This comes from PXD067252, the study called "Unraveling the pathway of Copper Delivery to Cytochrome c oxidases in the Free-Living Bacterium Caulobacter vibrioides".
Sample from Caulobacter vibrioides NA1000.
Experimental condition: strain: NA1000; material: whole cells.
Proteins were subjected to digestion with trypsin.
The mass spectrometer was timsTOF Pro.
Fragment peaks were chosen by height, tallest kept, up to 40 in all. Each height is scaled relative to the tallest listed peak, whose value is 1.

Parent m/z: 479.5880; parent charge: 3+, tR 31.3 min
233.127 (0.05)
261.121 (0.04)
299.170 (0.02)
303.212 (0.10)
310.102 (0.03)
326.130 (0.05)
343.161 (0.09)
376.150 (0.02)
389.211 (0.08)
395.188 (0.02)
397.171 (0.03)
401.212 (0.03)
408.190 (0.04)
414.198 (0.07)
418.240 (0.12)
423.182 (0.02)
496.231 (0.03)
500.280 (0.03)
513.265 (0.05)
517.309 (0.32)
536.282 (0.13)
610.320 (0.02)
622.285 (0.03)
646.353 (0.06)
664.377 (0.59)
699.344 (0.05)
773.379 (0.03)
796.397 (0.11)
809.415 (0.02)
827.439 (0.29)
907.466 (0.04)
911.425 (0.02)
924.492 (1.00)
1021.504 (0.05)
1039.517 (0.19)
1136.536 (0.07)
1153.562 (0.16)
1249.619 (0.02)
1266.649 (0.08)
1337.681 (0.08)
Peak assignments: 303.21 = y2 +RK | 418.24 = y3 +D | 517.31 = y4 +V | 664.38 = y5 +F | 827.44 = y6 +Y | 924.49 = y7 +P | 1039.52 = y8 +D | 1153.56 = y9 +N | 1266.65 = y10 +L | 1337.68 = y11 +A | 513.27 = b5 | 610.32 = b6 +P | 773.38 = b7 +Y | 401.21 = y3-NH3 | 500.28 = y4-NH3 | 907.47 = y7-NH3 | 1021.50 = y8-H2O | 1136.54 = y9-NH3 | 1249.62 = y10-NH3 | 233.13 = internal-PY-CO | 261.12 = internal-PY | 299.17 = internal-ALN | 343.16 = internal-LND | 376.15 = internal-DPY | 408.19 = internal-PYF | 414.20 = internal-ALND | 622.29 = internal-PYFVD
Match: VALNDPYFVDRK (0.99)
Molecular formula: C66H101N17O19; Calculated monoisotopic mass: 1435.7460 Da; Bond coverage: 10 of 11; Species: Caulobacter vibrioides; Order not shown by the fragments: R11-K12